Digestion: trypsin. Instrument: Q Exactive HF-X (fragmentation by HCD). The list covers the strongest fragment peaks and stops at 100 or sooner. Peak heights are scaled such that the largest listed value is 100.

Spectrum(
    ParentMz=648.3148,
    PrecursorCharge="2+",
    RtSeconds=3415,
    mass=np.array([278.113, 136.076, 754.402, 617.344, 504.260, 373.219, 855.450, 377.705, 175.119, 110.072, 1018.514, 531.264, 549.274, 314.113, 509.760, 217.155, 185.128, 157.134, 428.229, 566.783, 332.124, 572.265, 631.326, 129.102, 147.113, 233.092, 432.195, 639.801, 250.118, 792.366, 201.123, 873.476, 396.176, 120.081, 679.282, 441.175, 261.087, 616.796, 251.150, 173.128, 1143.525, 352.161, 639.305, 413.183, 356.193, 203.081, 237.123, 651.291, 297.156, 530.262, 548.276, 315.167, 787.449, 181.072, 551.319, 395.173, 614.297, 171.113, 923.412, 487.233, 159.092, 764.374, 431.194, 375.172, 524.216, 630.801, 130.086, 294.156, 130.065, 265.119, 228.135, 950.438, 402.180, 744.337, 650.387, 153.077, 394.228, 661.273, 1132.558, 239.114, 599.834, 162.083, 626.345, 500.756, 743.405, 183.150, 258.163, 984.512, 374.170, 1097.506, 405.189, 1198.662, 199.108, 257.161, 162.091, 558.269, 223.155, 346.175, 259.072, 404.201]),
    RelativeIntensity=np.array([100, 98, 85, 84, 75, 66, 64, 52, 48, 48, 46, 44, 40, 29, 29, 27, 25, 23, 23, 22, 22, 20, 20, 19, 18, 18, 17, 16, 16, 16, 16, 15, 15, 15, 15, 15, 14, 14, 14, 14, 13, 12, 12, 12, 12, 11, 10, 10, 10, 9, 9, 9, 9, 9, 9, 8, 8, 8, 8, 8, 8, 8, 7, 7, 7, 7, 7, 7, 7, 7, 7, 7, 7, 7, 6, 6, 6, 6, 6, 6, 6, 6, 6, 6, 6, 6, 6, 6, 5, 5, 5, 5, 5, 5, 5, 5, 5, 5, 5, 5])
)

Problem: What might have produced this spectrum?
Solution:
  YNYTHLMPTR, 0.99

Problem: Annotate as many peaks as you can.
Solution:
imm H	110.072
imm Y	136.076
internal-PT-CO	171.113
y1	175.119
internal-PT	199.108
internal-HL-CO	223.155
internal-YT-CO	237.123
internal-TH	239.114
a2	250.118
internal-HL	251.150
b2-NH3	261.087
internal-YT	265.119
b2	278.113
y3-NH3	356.193
y3	373.219
y6^2	377.705
internal-YTH	402.180
a3	413.183
y7^2	428.229
b3	441.175
y4-NH3	487.233
y8-H2O^2	500.756
y4	504.260
y8^2	509.760
b4-H2O	524.216
y9-NH3^2	558.269
y9^2	566.783
y5	617.344
p-H2O^2	639.305
p-NH3^2	639.801
a5	651.291
b5-H2O	661.273
b5	679.282
y6	754.402
a6	764.374
b6	792.366
y7	855.450
b7	923.412
y8	1018.514
y9	1132.558

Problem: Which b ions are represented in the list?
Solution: b2, b3, b5, b6 and b7.

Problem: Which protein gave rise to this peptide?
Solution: 60S ribosomal protein L27 (A0A0F7SI52), residues 75 to 84.